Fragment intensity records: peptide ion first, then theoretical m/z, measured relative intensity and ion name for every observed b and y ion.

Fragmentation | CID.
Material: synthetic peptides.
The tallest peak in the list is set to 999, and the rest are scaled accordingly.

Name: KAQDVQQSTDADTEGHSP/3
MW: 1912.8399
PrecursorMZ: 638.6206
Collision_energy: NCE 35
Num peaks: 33
314.140 31 y6^2+
328.198 31 b3
397.183 77 y4
399.709 31 b7^2+
407.172 15 y8^2+
443.225 77 b4
464.686 31 y9^2+
493.749 61 b9^2+
515.210 61 y10^2+
526.226 77 y5
542.293 154 b5
551.262 184 b10^2+
558.726 61 y11^2+
586.781 231 b11^2+
622.755 154 y12^2+
627.273 999 y6
670.352 92 b6
694.818 108 b13^2+
736.318 15 y14^2+
742.300 169 y7
759.339 200 b14^2+
787.850 46 b15^2+
793.832 31 y15^2+
798.410 61 b7
813.337 108 y8
856.380 46 b16^2+
885.442 61 b8
893.380 31 y17^2+
899.896 215 b17^2+
928.364 138 y9
1029.412 46 y10
1101.517 15 b10
1116.444 15 y11

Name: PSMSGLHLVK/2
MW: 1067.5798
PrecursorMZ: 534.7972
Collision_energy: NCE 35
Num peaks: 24
185.092 190 b2
246.181 160 y2
305.208 10 y5^2+
316.133 100 b3
333.719 80 y6^2+
355.668 130 b7^2+
359.265 190 y3
377.235 40 y7^2+
403.165 200 b4
412.210 310 b8^2+
442.755 300 y8^2+
460.186 90 b5
461.744 120 b9^2+
486.271 599 y9^2+
496.324 430 y4
573.270 190 b6
609.408 150 y5
666.430 460 y6
710.329 290 b7
753.462 999 y7
823.413 410 b8
884.502 779 y8
922.482 529 b9
971.534 440 y9

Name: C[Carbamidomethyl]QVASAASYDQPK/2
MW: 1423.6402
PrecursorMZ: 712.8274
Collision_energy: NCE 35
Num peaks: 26
244.166 138 y2
289.096 307 b2
369.177 46 y6^2+
372.224 138 y3
388.165 461 b3
440.214 61 y8^2+
459.202 215 b4
487.251 154 y4
519.249 31 y10^2+
546.234 77 b5
568.783 46 y11^2+
617.271 184 b6
632.812 31 y12^2+
650.314 246 y5
688.308 261 b7
737.346 553 y6
775.340 77 b8
808.384 615 y7
879.421 384 y8
938.404 77 b9
966.453 830 y9
1037.490 999 y10
1053.431 154 b10
1136.558 569 y11
1181.489 215 b11
1278.542 15 b12

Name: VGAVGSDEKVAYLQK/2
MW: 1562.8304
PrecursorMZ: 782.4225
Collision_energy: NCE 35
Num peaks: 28
275.171 29 y2
327.203 57 b4
388.255 143 y3
489.785 86 y8^2+
551.319 228 y4
586.283 143 b7
588.798 57 b12^2+
590.814 57 y10^2+
619.325 257 y11^2+
622.356 457 y5
645.340 171 b13^2+
668.859 86 y12^2+
704.378 57 y13^2+
709.370 228 b14^2+
715.326 143 b8
721.424 342 y6
732.888 999 y14^2+
843.421 86 b9
849.519 200 y7
942.489 314 b10
978.562 457 y8
1013.526 257 b11
1093.589 171 y9
1176.589 314 b12
1180.621 171 y10
1237.642 485 y11
1289.674 257 b13
1417.732 200 b14

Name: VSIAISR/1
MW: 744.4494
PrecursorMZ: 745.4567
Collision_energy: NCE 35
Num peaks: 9
262.151 140 y2
300.192 310 b3
371.229 999 b4
375.235 110 y3
446.272 250 y4
484.313 519 b5
559.356 260 y5
571.345 150 b6
646.388 70 y6

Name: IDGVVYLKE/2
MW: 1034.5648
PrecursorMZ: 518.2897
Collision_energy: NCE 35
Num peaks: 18
148.060 30 y1
229.118 190 b2
276.155 210 y2
276.655 20 y4^2+
286.140 110 b3
385.208 260 b4
389.239 120 y3
444.763 60 b8^2+
461.748 20 y8^2+
484.277 180 b5
552.303 480 y4
647.340 110 b6
651.371 999 y5
750.440 40 y6
760.424 220 b7
807.461 529 y7
888.519 200 b8
922.488 140 y8

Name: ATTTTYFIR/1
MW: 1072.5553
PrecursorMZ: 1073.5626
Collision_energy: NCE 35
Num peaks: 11
375.187 57 b4
435.271 302 y3
476.235 38 b5
598.335 999 y4
639.298 283 b6
699.382 735 y5
786.367 113 b7
800.430 584 y6
899.451 207 b8
901.478 716 y7
1002.525 358 y8

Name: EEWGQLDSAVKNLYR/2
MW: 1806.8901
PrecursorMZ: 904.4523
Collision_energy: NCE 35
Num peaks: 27
338.182 61 y2
445.172 20 b3
451.266 82 y3
475.775 20 y8^2+
502.193 41 b4
565.309 347 y4
589.830 20 y10^2+
630.252 41 b5
653.859 41 y11^2+
682.370 245 y12^2+
693.404 469 y5
743.336 61 b6
775.410 999 y13^2+
792.473 265 y6
839.931 143 y14^2+
858.363 122 b7
863.510 204 y7
950.542 938 y8
1016.432 61 b9
1065.569 652 y9
1115.500 61 b10
1178.653 469 y10
1306.711 61 y11
1363.733 143 y12
1470.722 41 b13
1549.812 20 y13
1633.786 61 b14

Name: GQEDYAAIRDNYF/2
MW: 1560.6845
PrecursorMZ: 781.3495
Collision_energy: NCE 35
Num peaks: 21
315.130 20 b3
430.157 50 b4
485.243 120 y8^2+
558.219 20 y4
566.775 10 y9^2+
593.220 180 b5
617.278 20 b11^2+
624.288 10 y10^2+
664.257 270 b6
688.810 90 y11^2+
698.810 20 b12^2+
714.321 999 y5
735.294 290 b7
752.839 50 y12^2+
827.405 629 y6
848.378 490 b8
898.442 739 y7
969.479 549 y8
1132.542 170 y9
1247.569 120 y10
1376.612 130 y11

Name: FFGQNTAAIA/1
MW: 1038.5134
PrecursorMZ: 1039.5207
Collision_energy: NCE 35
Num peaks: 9
480.224 20 b4
594.267 30 b5
688.362 20 y7
695.315 30 b6
745.384 30 y8
766.352 100 b7
837.389 200 b8
892.452 20 y9
950.473 999 b9

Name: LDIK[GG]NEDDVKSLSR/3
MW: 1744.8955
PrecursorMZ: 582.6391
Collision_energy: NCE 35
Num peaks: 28
229.118 139 b2
262.151 111 y2
295.685 139 y5^2+
342.202 111 b3
345.219 860 y6^2+
375.235 83 y3
402.732 305 y7^2+
460.246 277 y8^2+
462.267 805 y4
471.730 111 b7^2+
524.767 139 y9^2+
529.243 83 b8^2+
590.362 277 y5
642.825 111 b10^2+
686.341 28 b11^2+
689.430 139 y6
698.383 55 b5
702.857 999 y11^2+
742.883 55 b12^2+
759.400 694 y12^2+
786.399 83 b13^2+
804.457 55 y7
816.913 416 y13^2+
827.426 55 b6
919.484 83 y8
942.453 55 b7
1057.480 194 b8
1156.548 55 b9

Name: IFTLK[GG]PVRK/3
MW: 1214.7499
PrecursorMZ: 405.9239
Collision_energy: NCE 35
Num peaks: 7
261.160 120 b2
362.207 40 b3
371.240 30 y5^2+
427.782 40 y6^2+
478.306 999 y7^2+
499.335 20 y4
551.840 150 y8^2+